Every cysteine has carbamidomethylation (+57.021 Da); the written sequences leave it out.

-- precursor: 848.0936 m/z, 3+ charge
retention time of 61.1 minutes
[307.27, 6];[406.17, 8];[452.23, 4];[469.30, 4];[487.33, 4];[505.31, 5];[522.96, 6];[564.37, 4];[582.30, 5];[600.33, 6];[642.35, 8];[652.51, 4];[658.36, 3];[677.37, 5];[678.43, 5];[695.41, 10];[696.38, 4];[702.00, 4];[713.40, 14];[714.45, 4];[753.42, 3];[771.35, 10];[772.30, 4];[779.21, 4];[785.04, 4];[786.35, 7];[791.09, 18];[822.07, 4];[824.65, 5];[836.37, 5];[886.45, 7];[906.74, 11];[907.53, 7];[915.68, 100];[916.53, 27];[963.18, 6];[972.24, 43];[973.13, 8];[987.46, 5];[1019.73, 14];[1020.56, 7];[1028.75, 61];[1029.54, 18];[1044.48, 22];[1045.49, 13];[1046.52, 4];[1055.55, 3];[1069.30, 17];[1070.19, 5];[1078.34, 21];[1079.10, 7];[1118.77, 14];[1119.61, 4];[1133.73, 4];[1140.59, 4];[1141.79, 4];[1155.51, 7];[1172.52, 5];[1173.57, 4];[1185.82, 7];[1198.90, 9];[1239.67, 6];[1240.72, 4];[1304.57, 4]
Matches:
1. ATSQVLLPSKDVMQGTDEHVVCK 0.99
Elemental formula: C107H180N30O37S2
Calculated mass: 2541.2567 Da
Precursor error: +0.9 ppm
Matched intensity: 71%
Bond coverage: 16 of 22
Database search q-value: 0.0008
Organism: Homo sapiens
Specificity: one end was not made by the enzyme
Stretches of unproven order: A1-T2, S3-Q4, P8-D11, T16-D17
Fragment matches:
y2	307.27
y3	406.17
y4	505.31
y5	642.35
y6	771.35
y8	987.46
y9	1044.48
y10	1172.52
y11(2+)	652.51
y12(2+)	702.00
y16(2+)	915.68
y17(2+)	972.24
y18(2+)	1028.75
y19(2+)	1078.34
y21(2+)	1185.82
y21(3+)	791.09
b6	600.33
b7	713.40
b11	1140.59
b12	1239.67
b21(2+)	1118.77
b22(2+)	1198.90
y6-H2O	753.42
y10-NH3	1155.51
b5-H2O	469.30
b6-H2O	582.30
b7-H2O	695.41
b19(2+) or y18-H2O(2+)	1019.73
b20(2+) or y19-H2O(2+)	1069.30
b7 iso1	714.45
y6 iso1	772.30
y9 iso1	1045.49
y10 iso1	1173.57
b12 iso1	1240.72

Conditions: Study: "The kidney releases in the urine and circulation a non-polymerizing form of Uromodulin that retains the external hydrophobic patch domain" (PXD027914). The analysed material came from Homo sapiens. The proteins had been digested by trypsin. The fragmentation method was CID. Fragment m/z values are accurate only to about 0.5.